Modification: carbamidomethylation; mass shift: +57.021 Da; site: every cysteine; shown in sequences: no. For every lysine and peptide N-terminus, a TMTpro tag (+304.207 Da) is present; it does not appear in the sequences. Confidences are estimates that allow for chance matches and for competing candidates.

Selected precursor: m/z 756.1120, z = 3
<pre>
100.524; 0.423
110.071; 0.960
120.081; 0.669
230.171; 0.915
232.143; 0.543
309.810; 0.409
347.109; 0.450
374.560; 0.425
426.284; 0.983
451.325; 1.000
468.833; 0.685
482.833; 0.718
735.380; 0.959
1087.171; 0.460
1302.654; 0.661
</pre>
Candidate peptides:
1. KNLPLELDFLNEGR	0.90
Mods: only the fixed ones
Molecular formula: C90[13C]14H170N22[15N]4O29
Calculated monoisotopic mass: 2265.2978 Da
Error: +7.2 ppm
Explained intensity: 44%
Bond coverage: 4 of 13
Source protein: AarF domain-containing protein kinase 1 (Adck1, Q9D0L4)
Position in protein: 218-231
Order taken from the database: K1-N2, P4-D8, F9-E12, G13-R14
Ion assignments:
mz,ion
232.143,y2+
735.380,y6+
1302.654,y11+
426.284,b2++
482.833,b3++
120.081,Imm-F

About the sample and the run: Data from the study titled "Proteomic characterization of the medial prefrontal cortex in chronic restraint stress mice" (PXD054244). Source organism: Mus musculus. Experimental condition: material: medial prefrontal cortex. Protein digestion was performed with trypsin. Acquisition was done on Orbitrap Fusion Lumos.